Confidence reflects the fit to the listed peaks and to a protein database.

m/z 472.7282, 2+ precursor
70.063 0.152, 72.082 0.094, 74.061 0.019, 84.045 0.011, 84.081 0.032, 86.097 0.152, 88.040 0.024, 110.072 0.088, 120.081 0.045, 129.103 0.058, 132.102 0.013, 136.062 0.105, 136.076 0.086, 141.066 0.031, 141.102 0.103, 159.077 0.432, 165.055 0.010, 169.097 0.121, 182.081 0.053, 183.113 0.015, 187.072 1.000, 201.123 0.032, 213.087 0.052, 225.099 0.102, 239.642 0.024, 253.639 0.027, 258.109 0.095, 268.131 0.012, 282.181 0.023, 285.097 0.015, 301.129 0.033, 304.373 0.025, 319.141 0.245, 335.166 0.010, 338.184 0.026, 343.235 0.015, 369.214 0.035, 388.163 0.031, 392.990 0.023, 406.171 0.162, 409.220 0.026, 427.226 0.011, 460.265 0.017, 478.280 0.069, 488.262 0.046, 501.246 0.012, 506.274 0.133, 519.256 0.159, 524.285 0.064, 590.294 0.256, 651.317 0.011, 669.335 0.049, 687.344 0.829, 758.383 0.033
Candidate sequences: {"DAAPALSHY": 0.99}
Monoisotopic mass: 943.4399 Da
Mass error: +2.0 ppm
Share of listed intensity explained: 81%
Backbone bonds with an ion: 7 of 8
From protein: Non-lysosomal glucosylceramidase (GBA2, Q9HCG7)
Location: 439-447
Residues the ladder does not order: D1-A2
Peaks accounted for:
70.063 0.152 <?>, 72.082 0.094 <?>, 74.061 0.019 <?>, 84.045 0.011 <?>, 84.081 0.032 <?>, 86.097 0.152 <imm. L/I>, 88.040 0.024 <a1>, 110.072 0.088 <imm. H>, 120.081 0.045 <?>, 129.103 0.058 <?>, 132.102 0.013 <?>, 136.062 0.105 <?>, 136.076 0.086 <imm. Y>, 141.066 0.031 <?>, 141.102 0.103 <int(AP-CO)>, 159.077 0.432 <a2>, 165.055 0.010 <?>, 169.097 0.121 <int(AP)>, 182.081 0.053 <y1>, 183.113 0.015 <int(LS-H2O)>, 187.072 1.000 <b2>, 201.123 0.032 <int(LS)>, 213.087 0.052 <?>, 225.099 0.102 <int(SH)>, 239.642 0.024 <?>, 253.639 0.027 <?>, 258.109 0.095 <b3>, 268.131 0.012 <?>, 282.181 0.023 <int(PAL)>, 285.097 0.015 <?>, 301.129 0.033 <y2-H2O>, 304.373 0.025 <?>, 319.141 0.245 <y2>, 335.166 0.010 <?>, 338.184 0.026 <int(LSH)>, 343.235 0.015 <?>, 369.214 0.035 <int(PALS)>, 388.163 0.031 <y3-H2O>, 392.990 0.023 <?>, 406.171 0.162 <y3>, 409.220 0.026 <int(ALSH)>, 427.226 0.011 <?>, 460.265 0.017 <?>, 478.280 0.069 <?>, 488.262 0.046 <?>, 501.246 0.012 <y4-H2O>, 506.274 0.133 <int(PALSH)>, 519.256 0.159 <y4>, 524.285 0.064 <?>, 590.294 0.256 <y5>, 651.317 0.011 <?>, 669.335 0.049 <y6-H2O>, 687.344 0.829 <y6>, 758.383 0.033 <y7>

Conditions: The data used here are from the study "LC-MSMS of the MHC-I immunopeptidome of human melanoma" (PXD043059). Sample source (organism): Homo sapiens. No digest: the peptides were measured without adding a protease. The instrument was orbitrap.